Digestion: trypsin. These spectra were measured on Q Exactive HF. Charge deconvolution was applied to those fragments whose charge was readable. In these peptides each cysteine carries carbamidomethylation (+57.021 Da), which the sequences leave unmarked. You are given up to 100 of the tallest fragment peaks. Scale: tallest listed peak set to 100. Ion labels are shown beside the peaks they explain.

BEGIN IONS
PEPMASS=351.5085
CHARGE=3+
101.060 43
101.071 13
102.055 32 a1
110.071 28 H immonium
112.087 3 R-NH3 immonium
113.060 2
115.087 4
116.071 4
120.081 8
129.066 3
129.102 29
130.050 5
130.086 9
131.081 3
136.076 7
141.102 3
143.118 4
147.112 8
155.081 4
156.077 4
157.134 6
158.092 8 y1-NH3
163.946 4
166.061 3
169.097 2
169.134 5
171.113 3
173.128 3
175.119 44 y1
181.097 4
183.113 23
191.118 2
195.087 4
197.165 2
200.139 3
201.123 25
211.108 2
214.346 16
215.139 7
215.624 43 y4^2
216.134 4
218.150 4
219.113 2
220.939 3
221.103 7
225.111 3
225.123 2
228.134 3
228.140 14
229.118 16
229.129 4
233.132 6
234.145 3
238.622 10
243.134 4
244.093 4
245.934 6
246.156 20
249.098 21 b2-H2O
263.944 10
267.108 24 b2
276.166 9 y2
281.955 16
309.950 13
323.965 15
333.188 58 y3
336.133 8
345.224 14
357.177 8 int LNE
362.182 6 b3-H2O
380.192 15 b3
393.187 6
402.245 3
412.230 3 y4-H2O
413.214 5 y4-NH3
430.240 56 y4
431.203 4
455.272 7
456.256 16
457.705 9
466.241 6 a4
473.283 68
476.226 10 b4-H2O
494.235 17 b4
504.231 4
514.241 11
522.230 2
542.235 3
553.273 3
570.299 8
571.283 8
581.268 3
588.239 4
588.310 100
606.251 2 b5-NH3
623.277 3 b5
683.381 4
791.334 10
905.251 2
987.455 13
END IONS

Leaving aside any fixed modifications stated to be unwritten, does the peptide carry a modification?
None to report.

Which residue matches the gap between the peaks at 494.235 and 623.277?
Measured gap 129.042 versus residue mass 129.043: a match to glutamate (E).

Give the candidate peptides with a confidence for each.
EHLNEPGTR
Est. probability: 0.99

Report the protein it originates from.
Phospholipase A-2-activating protein (PLAA, Q9Y263), residues 341 to 349.

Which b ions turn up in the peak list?
b2, b3, b4 and b5.

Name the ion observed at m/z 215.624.
mz=215.624; ion=y4^2; description=the last 4 residues (PGTR), charge 2+